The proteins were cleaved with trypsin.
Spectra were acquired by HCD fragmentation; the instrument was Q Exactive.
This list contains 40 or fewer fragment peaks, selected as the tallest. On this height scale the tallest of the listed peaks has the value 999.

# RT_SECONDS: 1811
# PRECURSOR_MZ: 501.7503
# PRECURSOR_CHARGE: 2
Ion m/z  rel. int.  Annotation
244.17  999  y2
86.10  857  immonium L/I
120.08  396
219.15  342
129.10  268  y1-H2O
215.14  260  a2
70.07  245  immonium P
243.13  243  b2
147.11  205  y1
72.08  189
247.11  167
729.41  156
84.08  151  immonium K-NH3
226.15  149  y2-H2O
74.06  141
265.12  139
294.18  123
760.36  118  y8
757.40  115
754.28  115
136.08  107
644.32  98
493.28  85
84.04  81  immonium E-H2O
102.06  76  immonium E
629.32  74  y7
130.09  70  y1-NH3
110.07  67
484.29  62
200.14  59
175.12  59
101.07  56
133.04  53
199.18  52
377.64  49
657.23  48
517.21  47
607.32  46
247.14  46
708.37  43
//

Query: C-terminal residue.
K (lysine).

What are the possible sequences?
IEMGAAADPK 98%